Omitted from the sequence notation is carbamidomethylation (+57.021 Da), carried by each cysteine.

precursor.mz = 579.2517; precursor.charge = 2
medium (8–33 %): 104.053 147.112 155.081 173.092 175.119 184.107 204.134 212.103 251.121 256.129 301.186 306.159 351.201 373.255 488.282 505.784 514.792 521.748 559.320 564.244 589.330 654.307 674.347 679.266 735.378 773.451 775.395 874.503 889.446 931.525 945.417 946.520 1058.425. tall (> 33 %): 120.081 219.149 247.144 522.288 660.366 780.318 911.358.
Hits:
1) VFMTDEEMR	99%
Formula: C48H76N12O17S2
Precursor error: -0.4 ppm
Intensity explained: 48%
Cleavages seen: 7 of 8
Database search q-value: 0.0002
Order not shown by the fragments: none
Assigned peaks: y7 at 911.358 | a2 at 219.149 | F immonium at 120.081 | y6 at 780.318 | b2 at 247.144 | y1 at 175.119 | y8 at 1058.425 | y4 at 564.244 | y5 at 679.266 | y2 at 306.159 | M immonium at 104.053

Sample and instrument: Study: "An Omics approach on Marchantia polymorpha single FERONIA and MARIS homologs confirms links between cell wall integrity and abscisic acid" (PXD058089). The specimen is from Marchantia polymorpha. Conditions of this sample: run type: fraction series; material: thallus with rhizoids; pooled conditions: Tak-1, Tak-2, Mpfer-1, Mpmri-1; extract: strong cation exchange fractionation; fraction: SCX fraction 6. The digestion used trypsin. Measured on Q Exactive Plus (HCD).